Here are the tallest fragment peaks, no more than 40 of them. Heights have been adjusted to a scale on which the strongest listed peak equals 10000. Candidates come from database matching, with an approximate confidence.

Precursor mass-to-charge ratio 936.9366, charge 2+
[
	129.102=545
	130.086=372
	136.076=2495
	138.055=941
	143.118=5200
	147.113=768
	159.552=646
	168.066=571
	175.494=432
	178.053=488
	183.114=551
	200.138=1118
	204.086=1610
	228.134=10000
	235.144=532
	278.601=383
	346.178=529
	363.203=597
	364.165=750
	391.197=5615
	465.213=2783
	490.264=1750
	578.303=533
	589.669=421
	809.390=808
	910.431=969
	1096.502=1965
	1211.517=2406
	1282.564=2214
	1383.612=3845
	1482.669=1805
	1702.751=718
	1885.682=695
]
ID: [Carbamidomethyl]-LGYVTADGETSGSITC[Carbamidomethyl]GK
Match probability: 0.85
Close rivals: something unlisted, 0.15
Modified residues: carbamidomethylation on the N-terminus and carbamidomethylation on C16
Formula: C77H125N21O31S
Calculated mass: 1871.8571 Da
Precursor error: +0.8 ppm
Explained intensity: 86%
Cleavages seen: 13 of 17
Protein match: Complement factor H (CFH, P08603)
Organism: Homo sapiens
Observed mass: 1871.859 Da
Order not shown by the fragments: G8-E9, S11-S13, C16-G17
Assigned peaks:
147.11  y1
364.17  y3
465.21  y4
578.30  y5
809.39  y8
910.43  y9
1096.50  y11
1211.52  y12
1282.56  y13
1383.61  y14
1482.67  y15
1702.75  y17
228.13  b2
391.20  b3
490.26  b4
129.10  y1-H2O
130.09  y1-NH3
143.12  a1
200.14  a2
363.20  a3
136.08  immonium Y

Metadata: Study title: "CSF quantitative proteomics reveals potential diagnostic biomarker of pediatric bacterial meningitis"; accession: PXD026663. Organism(s): Homo sapiens. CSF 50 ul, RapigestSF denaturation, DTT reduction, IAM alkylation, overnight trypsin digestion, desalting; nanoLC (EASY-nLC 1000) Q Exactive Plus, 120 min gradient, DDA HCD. Sample details: material: cerebrospinal fluid. The digesting enzyme was trypsin. The peak lists were processed by MaxQuant, which moves fragments of known charge to their 1+ m/z.